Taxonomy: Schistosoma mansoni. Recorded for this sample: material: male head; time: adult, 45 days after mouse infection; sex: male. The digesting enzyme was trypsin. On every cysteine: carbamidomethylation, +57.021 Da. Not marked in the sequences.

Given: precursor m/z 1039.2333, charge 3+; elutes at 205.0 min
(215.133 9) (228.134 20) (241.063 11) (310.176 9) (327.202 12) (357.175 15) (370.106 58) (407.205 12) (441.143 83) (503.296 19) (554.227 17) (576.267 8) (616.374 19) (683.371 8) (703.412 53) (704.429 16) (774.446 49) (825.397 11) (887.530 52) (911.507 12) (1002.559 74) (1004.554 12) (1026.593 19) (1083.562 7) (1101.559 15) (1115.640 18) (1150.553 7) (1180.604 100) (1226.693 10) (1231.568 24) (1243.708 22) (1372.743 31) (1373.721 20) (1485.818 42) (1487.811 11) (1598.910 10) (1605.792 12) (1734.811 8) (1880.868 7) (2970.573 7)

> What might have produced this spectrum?
QVVSSLSPIYSDQLIIEQLDLASLQSIR
Estimated confidence: high, 99%
Alternative assignments: none found

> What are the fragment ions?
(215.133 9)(unknown) (228.134 20)(b2) (241.063 11)(unknown) (310.176 9)(b3-NH3) (327.202 12)(b3) (357.175 15)(internal-DQL) (370.106 58)(unknown) (407.205 12)(unknown) (441.143 83)(unknown) (503.296 19)(y4) (554.227 17)(unknown) (576.267 8)(internal-PIYSD) (616.374 19)(y5) (683.371 8)(b7-H2O) (703.412 53)(y6) (704.429 16)(unknown) (774.446 49)(y7) (825.397 11)(unknown) (887.530 52)(y8) (911.507 12)(unknown) (1002.559 74)(y9) (1004.554 12)(unknown) (1026.593 19)(unknown) (1083.562 7)(unknown) (1101.559 15)(unknown) (1115.640 18)(y10) (1150.553 7)(unknown) (1180.604 100)(unknown) (1226.693 10)(unknown) (1231.568 24)(unknown) (1243.708 22)(y11) (1372.743 31)(y12) (1373.721 20)(unknown) (1485.818 42)(y13) (1487.811 11)(unknown) (1598.910 10)(y14) (1605.792 12)(unknown) (1734.811 8)(unknown) (1880.868 7)(unknown) (2970.573 7)(y27-NH3)

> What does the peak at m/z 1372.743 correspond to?
The signal at m/z 1372.743 is annotated y12: the last 12 residues (EQLDLASLQSIR), charge 1+.